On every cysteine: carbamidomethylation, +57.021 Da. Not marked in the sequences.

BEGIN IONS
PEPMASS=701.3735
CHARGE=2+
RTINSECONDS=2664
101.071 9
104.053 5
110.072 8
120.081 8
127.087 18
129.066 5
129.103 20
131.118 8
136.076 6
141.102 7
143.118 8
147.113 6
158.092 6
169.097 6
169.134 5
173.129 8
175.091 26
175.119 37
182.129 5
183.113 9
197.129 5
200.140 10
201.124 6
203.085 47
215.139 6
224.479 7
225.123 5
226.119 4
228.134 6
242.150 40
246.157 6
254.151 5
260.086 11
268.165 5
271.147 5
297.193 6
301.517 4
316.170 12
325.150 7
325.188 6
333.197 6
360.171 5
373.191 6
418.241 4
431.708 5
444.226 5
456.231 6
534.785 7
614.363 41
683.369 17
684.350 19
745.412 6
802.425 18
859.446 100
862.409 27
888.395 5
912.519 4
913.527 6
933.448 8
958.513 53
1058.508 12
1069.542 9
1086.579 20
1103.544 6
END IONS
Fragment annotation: 101.071 is immonium Q, 104.053 is immonium M, 158.092 is y1-NH3, 169.134 is int(PV-CO), 175.091 is a2, 175.119 is y1, 197.129 is int(PV), 200.140 is int(QV-CO), 203.085 is b2, 228.134 is int(QV), 242.150 is int(IQ), 246.157 is y2, 268.165 is int(PVA), 316.170 is b3, 373.191 is int(MIQ), 418.241 is y4, 444.226 is b4, 534.785 is y11-H2O 2+, 614.363 is y6, 745.412 is y7, 802.425 is y8, 859.446 is y9, 958.513 is y10, 1069.542 is y11-NH3, 1086.579 is y11
Candidate: AMIQVGGMPVATAR [99%]
Modifications: none; Formula: C59H104N18O17S2; Precursor neutral mass: 1400.732 Da

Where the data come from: Sample species: Streptomyces peucetius subsp. caesius. Protease used: trypsin. Which instrument and fragmentation? Q Exactive HF and HCD.